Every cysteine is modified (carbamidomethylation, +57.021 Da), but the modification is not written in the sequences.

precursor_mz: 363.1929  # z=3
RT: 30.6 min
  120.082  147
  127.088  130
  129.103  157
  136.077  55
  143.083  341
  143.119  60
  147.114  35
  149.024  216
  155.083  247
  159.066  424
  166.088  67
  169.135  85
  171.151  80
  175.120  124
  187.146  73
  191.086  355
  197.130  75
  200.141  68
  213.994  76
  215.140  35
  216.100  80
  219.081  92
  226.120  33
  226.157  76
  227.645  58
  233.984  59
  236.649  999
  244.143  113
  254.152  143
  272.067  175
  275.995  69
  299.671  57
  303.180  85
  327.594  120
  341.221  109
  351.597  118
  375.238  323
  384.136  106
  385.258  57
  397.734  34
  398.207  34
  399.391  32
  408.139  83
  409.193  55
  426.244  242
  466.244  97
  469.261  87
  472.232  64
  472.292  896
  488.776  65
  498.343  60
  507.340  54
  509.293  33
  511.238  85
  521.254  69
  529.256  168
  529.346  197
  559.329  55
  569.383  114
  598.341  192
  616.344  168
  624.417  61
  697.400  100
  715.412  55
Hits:
1) SMGPVGSPLSR (prob. 0.99)
Monoisotopic mass: 1086.5492 Da; Share of listed intensity explained: 52%; Cleavages seen: 7 of 10; Protein: Phosphoenolpyruvate carboxykinase [GTP], mitochondrial (PCK2, Q16822); Taxon: Homo sapiens; Measured neutral mass: 1086.557 Da; Order not shown by the fragments: S1-M2, G3-P4, L9-S10
Peaks accounted for: internal GP-CO (127.088), internal GP (155.083), internal PV-CO (169.135), y1+ (175.120), a2+ (191.086), internal PV (197.130), b2+ (219.081), y4-H2O++ (227.645), y4++ (236.649), y2-H2O+ (244.143), internal GPV (254.152), y6-H2O++ (299.671), y3+ (375.238), y8-H2O++ (397.734), y9-H2O++ (426.244), y4+ (472.292), b6-H2O+ (511.238), y5+ (559.329), y6-H2O+ (598.341), y6+ (616.344), y7-H2O+ (697.400), y7+ (715.412)

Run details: The specimen is from Homo sapiens. Dissociation method: HCD.